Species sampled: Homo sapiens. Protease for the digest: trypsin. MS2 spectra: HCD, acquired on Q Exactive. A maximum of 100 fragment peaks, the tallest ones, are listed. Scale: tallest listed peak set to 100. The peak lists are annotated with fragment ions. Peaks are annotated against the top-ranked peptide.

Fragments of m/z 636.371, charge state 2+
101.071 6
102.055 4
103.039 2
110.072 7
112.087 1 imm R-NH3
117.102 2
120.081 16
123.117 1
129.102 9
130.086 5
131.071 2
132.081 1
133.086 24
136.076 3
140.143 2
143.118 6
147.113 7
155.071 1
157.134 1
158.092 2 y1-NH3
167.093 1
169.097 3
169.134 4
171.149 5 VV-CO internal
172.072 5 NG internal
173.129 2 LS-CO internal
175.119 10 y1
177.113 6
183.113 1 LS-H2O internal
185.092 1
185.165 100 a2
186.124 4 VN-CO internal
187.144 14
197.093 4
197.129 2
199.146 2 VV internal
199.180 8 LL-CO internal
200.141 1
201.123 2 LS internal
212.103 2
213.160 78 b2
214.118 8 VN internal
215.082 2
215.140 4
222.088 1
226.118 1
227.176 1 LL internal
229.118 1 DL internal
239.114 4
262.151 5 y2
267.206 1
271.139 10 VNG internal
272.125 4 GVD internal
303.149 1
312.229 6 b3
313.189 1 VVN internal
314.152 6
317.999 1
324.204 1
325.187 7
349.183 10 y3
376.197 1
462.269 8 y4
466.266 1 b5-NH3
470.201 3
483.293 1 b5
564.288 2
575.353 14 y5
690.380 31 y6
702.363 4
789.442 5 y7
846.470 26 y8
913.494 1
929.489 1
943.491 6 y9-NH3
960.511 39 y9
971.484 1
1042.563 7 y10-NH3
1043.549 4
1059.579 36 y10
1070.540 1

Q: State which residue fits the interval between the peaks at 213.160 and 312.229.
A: Between the peaks lies a gap of 99.069, matching valine (V), for which the residue mass is 99.068.

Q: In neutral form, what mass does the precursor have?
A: 1270.727 Da, which is the difference m/z − 1.00728 multiplied by 2.

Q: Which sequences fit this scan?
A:
1. LVVNGVDLLSSR, 0.99